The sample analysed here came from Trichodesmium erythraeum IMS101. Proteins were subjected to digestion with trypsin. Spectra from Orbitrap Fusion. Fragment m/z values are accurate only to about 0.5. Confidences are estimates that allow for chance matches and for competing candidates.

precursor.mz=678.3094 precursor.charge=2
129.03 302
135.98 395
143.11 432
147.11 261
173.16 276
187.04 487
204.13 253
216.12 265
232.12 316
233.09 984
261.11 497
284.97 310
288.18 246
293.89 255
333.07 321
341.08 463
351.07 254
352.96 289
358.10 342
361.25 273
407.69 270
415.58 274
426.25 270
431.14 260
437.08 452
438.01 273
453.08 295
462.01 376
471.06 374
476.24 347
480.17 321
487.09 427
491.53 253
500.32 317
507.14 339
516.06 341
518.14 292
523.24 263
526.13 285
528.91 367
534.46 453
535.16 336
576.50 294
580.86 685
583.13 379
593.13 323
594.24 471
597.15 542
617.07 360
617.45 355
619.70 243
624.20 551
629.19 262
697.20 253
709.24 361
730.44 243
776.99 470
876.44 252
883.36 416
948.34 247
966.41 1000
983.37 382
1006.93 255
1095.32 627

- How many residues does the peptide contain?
  It contains 11 residues.

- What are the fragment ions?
  966.41: y8 | 233.09: a2 | 1095.32: y9 | 261.11: b2 | 594.24: y5 | 709.24: y6 | 480.17: y4 | 333.07: y3 | 129.03: y1-H2O | 629.19: b5-H2O | 147.11: y1 | 204.13: y2 | 876.44: b7 | 948.34: y8-H2O

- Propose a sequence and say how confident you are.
  LFEEQDNFEGK
Estimated probability: 0.99

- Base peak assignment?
  The annotation at m/z 966.41 is y8, which stands for the last 8 residues (EQDNFEGK), charge 1+.

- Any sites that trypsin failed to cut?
  No missed cleavages.